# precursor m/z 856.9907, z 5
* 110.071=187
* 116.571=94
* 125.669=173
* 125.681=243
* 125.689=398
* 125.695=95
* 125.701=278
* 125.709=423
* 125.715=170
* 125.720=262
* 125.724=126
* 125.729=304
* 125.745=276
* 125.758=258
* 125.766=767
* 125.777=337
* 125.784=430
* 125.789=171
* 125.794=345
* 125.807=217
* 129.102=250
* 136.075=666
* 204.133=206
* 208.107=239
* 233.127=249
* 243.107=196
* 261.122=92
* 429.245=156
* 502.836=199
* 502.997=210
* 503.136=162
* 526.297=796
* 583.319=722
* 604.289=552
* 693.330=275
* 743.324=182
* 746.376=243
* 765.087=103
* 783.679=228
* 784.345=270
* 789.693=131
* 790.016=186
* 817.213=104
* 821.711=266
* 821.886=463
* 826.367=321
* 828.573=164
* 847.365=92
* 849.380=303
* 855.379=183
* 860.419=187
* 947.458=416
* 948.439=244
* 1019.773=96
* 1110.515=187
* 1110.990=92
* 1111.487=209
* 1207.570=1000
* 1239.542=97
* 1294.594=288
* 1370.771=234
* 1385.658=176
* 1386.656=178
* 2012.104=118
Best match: QPHGGQQKPSYGSGYQSHQGQQQSYNQSPYSNYGPPQGK with an M+1 precursor [0.90]
Modifications: none; Share of listed intensity explained: 38%; Backbone bonds with an ion: 10 of 38; Protein's organism: Homo sapiens
Peak identities: 110.07 (immonium H) | 129.10 (y1-H2O+) | 136.08 (immonium Y) | 204.13 (y2+) | 208.11 (b2-H2O+) | 243.11 (GGQ internal) | 429.25 (y4+) | 526.30 (y5+) | 583.32 (y6+) | 604.29 (y11++) | 746.38 (y7+) | 860.42 (y8+) | 947.46 (y9+) | 1110.52 (y10+) | 1110.99 (b21-NH3++) | 1111.49 (b21-NH3++ 13C) | 1207.57 (y11+) | 1294.59 (y12+)

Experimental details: The sample was prepared from Homo sapiens. Recorded for this sample: material: Burkitt lymphoma cells; extract: phosphotyrosine enrichment; method: Q Exactive LC-MS/MS. The digestion used trypsin. For these spectra the fragmentation method was HCD.